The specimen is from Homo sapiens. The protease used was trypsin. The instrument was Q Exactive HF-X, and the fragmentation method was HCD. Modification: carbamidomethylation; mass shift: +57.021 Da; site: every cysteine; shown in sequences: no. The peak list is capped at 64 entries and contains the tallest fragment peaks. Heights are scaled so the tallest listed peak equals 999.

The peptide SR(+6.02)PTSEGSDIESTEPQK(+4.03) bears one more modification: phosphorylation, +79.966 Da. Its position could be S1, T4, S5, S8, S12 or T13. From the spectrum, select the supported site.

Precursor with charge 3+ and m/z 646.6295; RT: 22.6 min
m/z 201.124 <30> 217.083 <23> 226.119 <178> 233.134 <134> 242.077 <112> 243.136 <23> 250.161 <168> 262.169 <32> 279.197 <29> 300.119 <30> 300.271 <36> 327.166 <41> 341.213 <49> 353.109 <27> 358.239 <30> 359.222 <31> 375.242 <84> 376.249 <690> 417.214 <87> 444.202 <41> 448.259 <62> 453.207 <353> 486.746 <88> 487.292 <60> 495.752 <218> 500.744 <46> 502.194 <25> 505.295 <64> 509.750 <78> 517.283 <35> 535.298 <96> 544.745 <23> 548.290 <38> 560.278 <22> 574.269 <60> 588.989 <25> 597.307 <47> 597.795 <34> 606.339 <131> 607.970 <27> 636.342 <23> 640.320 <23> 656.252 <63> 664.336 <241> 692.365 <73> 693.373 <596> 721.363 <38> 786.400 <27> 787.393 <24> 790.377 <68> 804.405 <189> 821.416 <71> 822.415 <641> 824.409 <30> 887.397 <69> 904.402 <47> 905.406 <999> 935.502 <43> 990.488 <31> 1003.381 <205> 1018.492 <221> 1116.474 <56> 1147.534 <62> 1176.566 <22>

Localization to S8 is in line with b5 at 535.298, b6 at 664.336 and b7 at 721.363; localization to S5 is not. Placement on S8 fits b4 at 448.259, b5 at 535.298 and b6 at 664.336; placement on T4 does not. A modification at S8 accounts for y6 at 693.373, y7 at 822.415 and b9 at 1003.381, whereas one at S12 does not. The modification sits at S8, so the peptide is SR(+6.02)PTSEGS(+79.97)DIESTEPQK(+4.03).

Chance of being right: 99%
Fragment matches: {"279.197": "y2", "376.249": "y3", "505.295": "y4", "606.339": "y5", "693.373": "y6", "822.415": "y7", "935.502": "y8", "250.161": "b2", "448.259": "b4", "535.298": "b5", "664.336": "b6", "721.363": "b7", "1003.381": "b9", "502.194": "b9(2+)", "1116.474": "b10", "262.169": "y2-17", "358.239": "y3-18", "359.222": "y3-17", "804.405": "y7-18", "560.278": "y10-98(2+)", "1176.566": "y11-98", "233.134": "b2-17", "517.283": "b5-18", "790.377": "b8-98", "905.406": "b9-98", "453.207": "b9-98(2+)", "1018.492": "b10-98", "509.750": "b10-98(2+)", "1147.534": "b11-98", "574.269": "b11-98(2+)", "636.342": "a6", "217.083": "internal-SE", "226.119": "internal-PQ", "243.136": "internal-IE"}